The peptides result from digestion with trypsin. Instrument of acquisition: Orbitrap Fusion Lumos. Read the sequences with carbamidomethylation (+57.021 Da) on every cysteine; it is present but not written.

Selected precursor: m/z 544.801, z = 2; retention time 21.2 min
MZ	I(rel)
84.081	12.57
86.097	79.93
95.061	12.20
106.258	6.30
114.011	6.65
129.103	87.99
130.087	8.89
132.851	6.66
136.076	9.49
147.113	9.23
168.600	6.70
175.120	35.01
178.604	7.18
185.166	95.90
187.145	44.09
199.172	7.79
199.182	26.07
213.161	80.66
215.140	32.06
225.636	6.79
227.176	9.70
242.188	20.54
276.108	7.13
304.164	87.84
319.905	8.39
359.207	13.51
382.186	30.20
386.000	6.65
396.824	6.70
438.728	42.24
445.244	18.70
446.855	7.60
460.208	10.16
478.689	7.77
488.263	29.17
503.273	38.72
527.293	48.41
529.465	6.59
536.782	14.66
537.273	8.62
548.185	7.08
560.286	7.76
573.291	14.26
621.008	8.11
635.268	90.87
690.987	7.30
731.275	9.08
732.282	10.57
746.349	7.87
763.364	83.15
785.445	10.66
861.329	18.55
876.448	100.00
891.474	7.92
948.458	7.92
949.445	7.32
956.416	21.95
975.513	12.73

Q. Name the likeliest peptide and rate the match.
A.
* IVIKSEDER (0.99)

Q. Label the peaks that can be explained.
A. 84.081: imm(K-NH3), 86.097: imm(L/I), 175.120: y1, 185.166: a2, 213.161: b2, 242.188: internal IK, 304.164: y2, 382.186: y6++, 438.728: y7++, 460.208: internal KSED, 488.263: y8++, 635.268: y5, 763.364: y6, 785.445: b7, 876.448: y7, 975.513: y8

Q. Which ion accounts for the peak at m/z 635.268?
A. At m/z 635.268 the ion is y5, which denotes the last 5 residues (SEDER), charge 1+.

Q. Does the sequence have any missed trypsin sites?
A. Cleavage did not occur after K4; the total is 1.